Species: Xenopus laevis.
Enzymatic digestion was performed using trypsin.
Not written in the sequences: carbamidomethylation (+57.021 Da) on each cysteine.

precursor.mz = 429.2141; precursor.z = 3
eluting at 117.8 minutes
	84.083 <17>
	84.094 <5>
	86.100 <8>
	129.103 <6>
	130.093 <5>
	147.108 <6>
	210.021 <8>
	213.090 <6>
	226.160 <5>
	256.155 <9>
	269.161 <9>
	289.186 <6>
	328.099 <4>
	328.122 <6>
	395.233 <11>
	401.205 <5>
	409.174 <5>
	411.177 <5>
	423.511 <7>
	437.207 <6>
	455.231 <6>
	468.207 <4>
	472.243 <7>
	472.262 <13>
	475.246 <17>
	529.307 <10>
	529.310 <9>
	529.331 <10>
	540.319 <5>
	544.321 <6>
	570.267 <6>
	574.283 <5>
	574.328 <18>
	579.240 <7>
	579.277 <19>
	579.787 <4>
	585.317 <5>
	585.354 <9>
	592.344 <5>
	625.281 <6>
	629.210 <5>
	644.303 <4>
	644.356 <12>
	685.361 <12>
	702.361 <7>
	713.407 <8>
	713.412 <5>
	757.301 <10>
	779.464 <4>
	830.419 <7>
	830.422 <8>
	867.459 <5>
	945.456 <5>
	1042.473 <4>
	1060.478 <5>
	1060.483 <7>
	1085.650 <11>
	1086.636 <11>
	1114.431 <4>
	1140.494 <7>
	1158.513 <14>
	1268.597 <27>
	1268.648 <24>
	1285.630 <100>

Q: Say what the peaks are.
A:
1285.63	p+
579.28	y9++
84.08	Imm-K-NH3
644.36	y5+
757.30	b6+
256.16	y4-H2O++
529.31	y4+
830.42	y6+
1140.49	y9-NH3+
570.27	b9++
129.10	y1-H2O+
625.28	b5-NH3+
147.11	y1+
226.16	b2+
1060.48	y8+
945.46	y7+
579.79	y9++ iso1
1042.47	b8+

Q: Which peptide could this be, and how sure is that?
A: KPDDWDERPK [near certain, 99%]

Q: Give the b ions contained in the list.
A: b2, b6, b8 and b9.

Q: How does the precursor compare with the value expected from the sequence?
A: The error is +8.2 ppm, given a calculated m/z of 429.2106.